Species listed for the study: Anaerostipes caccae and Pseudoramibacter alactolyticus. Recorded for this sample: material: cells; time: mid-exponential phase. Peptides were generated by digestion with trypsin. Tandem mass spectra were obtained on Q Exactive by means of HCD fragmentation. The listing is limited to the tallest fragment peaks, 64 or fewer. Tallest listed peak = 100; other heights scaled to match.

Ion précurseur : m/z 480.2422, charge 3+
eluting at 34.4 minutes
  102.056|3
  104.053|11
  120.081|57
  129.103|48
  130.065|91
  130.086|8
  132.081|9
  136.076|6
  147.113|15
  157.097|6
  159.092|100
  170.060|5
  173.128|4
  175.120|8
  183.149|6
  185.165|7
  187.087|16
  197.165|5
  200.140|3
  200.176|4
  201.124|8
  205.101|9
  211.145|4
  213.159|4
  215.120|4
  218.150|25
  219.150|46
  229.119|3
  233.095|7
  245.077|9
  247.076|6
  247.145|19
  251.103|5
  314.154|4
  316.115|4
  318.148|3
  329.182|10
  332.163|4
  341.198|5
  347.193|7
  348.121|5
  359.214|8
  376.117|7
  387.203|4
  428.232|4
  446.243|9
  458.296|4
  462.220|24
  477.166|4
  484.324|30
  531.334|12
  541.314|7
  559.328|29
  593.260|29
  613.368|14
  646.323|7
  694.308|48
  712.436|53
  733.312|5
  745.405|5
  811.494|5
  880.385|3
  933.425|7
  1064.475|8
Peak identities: 147.11 is y1, 218.15 is y2, 347.19 is y3, 462.22 is y4, 593.26 is y5, 694.31 is y6, 880.39 is y7, 359.21 is b3, 446.24 is b4, 559.33 is b5, 745.41 is b6, 129.10 is y1-H2O, 130.09 is y1-NH3, 200.14 is y2-H2O, 201.12 is y2-NH3, 329.18 is y3-H2O, 211.15 is b2-NH3, 341.20 is b3-H2O, 428.23 is b4-H2O, 541.31 is b5-H2O, 200.18 is a2, 531.33 is a5, 314.15 is internal-MSL-H2O, 316.12 is internal-DEA, 318.15 is internal-VMS, 332.16 is internal-MSL, 348.12 is internal-TMD, 376.12 is internal-MDE, 387.20 is internal-SLW, 477.17 is internal-TMDE, 102.06 is E immonium, 104.05 is M immonium, 159.09 is W immonium
Peptide candidates:
1) KVMSLWTMDEAK, probability 99%
Theoretical neutral mass: 1437.6996 Da | Matched intensity: 50% | Bond coverage: 9 of 11 | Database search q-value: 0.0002 | Source protein: Phosphoenolpyruvate-protein phosphotransferase (ptsP, B0MJA7) | Protein positions: 533-544 | Species: Anaerostipes caccae